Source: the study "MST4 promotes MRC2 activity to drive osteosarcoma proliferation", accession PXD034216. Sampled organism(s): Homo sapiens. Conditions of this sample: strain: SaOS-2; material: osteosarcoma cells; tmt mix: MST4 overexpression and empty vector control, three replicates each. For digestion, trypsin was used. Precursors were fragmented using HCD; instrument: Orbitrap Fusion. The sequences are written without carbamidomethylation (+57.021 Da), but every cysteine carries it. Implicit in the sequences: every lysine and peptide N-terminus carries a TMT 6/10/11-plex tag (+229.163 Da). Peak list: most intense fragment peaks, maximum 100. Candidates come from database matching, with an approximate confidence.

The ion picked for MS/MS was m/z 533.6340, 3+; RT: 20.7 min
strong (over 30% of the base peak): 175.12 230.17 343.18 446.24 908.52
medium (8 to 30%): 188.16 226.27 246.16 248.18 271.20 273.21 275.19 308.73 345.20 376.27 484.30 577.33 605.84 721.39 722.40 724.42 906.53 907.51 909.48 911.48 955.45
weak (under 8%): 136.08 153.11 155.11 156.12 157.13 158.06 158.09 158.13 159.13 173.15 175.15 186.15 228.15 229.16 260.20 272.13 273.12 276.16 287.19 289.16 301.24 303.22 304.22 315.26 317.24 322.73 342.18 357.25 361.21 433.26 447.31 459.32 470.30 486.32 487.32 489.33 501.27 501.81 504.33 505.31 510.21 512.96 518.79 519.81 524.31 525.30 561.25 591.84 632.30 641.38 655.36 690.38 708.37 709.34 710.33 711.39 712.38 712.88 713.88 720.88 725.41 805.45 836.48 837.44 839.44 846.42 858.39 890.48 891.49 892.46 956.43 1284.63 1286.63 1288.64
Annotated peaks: 158.09 is y1-NH3; 175.12 is y1; 230.17 is cleaved tag; 272.13 is y5-H2O++; 273.12 is y2-NH3; 287.19 is b1; 322.73 is b2++; 446.24 is y4; 484.30 is b5++; 510.21 is internal PPEAD; 519.81 is b6++; 561.25 is y5; 577.33 is b7++; 605.84 is b8++; 632.30 is y6; 655.36 is b9++; 712.88 is b10++; 858.39 is y8; 955.45 is y9
Rank 1: GKPPEADGVDR
Confidence in the match: high, 99%
Modified residues: only the fixed ones
Formula: C63[13C]8H117N17[15N]2O22
Calculated mass: 1597.8830 Da
Mass error: -1.7 ppm
Explained intensity: 32%
Species: Homo sapiens